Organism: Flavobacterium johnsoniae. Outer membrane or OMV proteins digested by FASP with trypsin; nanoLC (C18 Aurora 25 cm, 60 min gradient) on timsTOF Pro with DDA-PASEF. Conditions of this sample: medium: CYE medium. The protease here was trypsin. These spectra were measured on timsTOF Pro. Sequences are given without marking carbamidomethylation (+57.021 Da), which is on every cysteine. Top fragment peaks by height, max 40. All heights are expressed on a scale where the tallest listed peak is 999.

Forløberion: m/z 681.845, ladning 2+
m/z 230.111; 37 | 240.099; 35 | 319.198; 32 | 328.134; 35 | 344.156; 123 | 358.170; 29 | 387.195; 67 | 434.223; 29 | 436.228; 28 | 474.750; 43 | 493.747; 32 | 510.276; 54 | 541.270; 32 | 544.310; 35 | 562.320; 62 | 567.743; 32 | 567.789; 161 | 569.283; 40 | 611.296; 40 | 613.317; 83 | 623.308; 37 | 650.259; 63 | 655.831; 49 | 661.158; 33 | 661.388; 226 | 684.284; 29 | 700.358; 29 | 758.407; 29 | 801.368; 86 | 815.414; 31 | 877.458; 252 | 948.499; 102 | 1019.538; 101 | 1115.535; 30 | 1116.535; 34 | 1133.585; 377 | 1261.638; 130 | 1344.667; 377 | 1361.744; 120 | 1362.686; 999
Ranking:
1. TQNAATDVKDATK (confidence 0.99)
Modifications: none
Elemental formula: C55H95N17O23
Theoretical neutral mass: 1361.6787 Da
Share of listed intensity explained: 68%
Bond coverage: 10 of 12
From protein: Late embryogenesis abundant protein (SAMN05444388_101126, A0A1M6RQP1)
Neutral mass: 1361.675 Da
Peptide ends: one end was not made by the enzyme
Assigned peaks: 230.111 b2 | 319.198 y3 | 344.156 b3 | 358.170 internal-NAAT | 434.223 y4 | 474.750 y9²⁺ | 510.276 y10²⁺ | 544.310 y5-H2O | 562.320 y5 | 661.388 y6 | 684.284 b7-H2O | 758.407 y7-H2O | 801.368 b8 | 877.458 y8 | 948.499 y9 | 1019.538 y10 | 1115.535 b11 | 1116.535 y11-NH3 | 1133.585 y11 | 1261.638 y12 | 1362.686 parent